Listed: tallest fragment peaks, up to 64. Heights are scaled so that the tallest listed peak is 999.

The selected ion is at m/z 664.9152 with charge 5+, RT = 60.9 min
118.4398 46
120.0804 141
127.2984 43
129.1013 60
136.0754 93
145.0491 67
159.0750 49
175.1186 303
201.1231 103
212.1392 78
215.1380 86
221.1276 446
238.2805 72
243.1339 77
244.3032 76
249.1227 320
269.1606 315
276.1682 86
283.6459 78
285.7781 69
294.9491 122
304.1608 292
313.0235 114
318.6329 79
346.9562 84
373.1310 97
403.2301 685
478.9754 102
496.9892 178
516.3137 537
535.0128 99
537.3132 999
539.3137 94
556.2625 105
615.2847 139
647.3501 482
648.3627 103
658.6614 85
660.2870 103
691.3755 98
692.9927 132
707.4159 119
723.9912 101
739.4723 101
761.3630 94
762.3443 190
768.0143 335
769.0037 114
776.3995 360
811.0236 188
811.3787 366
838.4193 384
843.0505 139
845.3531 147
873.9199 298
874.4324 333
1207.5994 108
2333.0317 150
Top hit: DAGDKDKEQELSEEDKQLQDELEMLVER with an M+1 precursor 0.85
PTMs: none
Formula: C136H223N37O57S
Intensity explained: 32%
Bond coverage: 10 of 27
Species: Homo sapiens
Observed mass: 3319.540 Da (M+1 peak)
Order not fixed by the main ion series: D1-L11, S12-D15, K16-D20
Labelled peaks: 159.08 a2, 175.12 y1, 304.16 y2, 403.23 y3, 516.31 y4, 615.28 b11++, 647.35 y5, 768.01 b20+++, 776.40 y6, 811.02 b21+++, 845.35 b15++

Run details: Organism(s): Homo sapiens. The peptides result from digestion with trypsin. MS/MS fragmentation: HCD.